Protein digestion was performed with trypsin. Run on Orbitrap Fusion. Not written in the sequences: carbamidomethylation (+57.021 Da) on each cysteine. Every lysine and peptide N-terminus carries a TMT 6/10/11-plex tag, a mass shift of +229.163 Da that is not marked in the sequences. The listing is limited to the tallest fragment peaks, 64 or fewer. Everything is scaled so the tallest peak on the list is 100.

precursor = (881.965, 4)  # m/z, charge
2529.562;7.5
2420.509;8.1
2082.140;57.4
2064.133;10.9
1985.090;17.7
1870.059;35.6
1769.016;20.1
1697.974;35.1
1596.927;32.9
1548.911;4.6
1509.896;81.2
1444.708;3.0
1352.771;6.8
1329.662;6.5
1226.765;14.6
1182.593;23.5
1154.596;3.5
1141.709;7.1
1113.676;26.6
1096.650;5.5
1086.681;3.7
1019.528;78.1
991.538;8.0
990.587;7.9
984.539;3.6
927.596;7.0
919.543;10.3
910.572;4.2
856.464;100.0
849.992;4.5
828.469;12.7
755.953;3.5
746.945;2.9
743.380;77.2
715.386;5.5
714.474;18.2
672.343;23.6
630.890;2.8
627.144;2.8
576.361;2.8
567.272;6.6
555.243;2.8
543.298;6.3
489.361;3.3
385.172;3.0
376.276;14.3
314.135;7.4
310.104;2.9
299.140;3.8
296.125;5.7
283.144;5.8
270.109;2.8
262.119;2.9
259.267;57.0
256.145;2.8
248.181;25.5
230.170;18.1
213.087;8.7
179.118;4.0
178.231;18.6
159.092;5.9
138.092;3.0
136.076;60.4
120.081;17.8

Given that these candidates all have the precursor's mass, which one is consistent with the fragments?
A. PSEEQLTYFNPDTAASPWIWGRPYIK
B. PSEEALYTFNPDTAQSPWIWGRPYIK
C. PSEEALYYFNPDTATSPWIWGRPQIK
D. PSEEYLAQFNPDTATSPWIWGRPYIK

Answer C: PSEEALYYFNPDTATSPWIWGRPQIK.

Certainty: near certain, 99%
Assigned peaks: imm(F) at 120.081, imm(Y) at 136.076, imm(W) at 159.092, int PD at 213.087, tag ion at 230.170, int FN at 262.119, int PDT-18 at 296.125, int PDT at 314.135, y1 at 376.276, int PDTA at 385.172, y2 at 489.361, b3 at 543.298, b4 at 672.343, y4 at 714.474, a5 at 715.386, b5 at 743.380, y10-17^2 at 746.945, a6 at 828.469, b6 at 856.464, y6-17 at 910.572, y6 at 927.596, y15-17^2 at 984.539, a7 at 991.538, b7 at 1019.528, y7-17 at 1096.650, y7 at 1113.676, a8 at 1154.596, b8 at 1182.593, y8 at 1226.765, b9 at 1329.662, y10 at 1509.896, y11 at 1596.927, y12 at 1697.974, y13 at 1769.016, y14 at 1870.059, y15 at 1985.090, y16-18 at 2064.133, y16 at 2082.140